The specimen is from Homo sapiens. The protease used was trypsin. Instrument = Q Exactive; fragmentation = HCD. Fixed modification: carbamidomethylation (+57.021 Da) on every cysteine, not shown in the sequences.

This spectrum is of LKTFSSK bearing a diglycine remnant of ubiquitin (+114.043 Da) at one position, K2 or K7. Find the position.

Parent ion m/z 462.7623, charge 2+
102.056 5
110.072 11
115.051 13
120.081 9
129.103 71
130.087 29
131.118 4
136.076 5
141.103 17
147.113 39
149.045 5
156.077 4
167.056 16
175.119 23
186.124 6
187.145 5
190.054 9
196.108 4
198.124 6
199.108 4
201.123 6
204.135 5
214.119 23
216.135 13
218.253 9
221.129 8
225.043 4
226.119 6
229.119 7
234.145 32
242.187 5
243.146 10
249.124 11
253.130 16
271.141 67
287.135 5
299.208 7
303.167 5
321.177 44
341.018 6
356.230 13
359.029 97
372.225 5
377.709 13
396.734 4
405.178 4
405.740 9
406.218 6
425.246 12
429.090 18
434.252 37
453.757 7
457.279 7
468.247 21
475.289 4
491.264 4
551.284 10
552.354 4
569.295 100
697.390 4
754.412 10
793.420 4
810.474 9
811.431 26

Placement on K2 fits y1 at 147.113, y3 at 321.177 and y5 at 569.295; placement on K7 does not. The modified residue is K2: LK(+114.04)TFSSK.

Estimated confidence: 99%
Assigned peaks: y1 = 147.11, y2 = 234.15, y3 = 321.18, y4 = 468.25, y5 = 569.30, y6 = 811.43, y6^2 = 406.22, b2 = 356.23, b3 = 457.28, y1-18 = 129.10, y1-17 = 130.09, y2-18 = 216.14, y3-18 = 303.17, y5-18 = 551.28, y6-18 = 793.42, parent-18^2 = 453.76, K(+114.04)TF internal = 491.26, immonium F = 120.08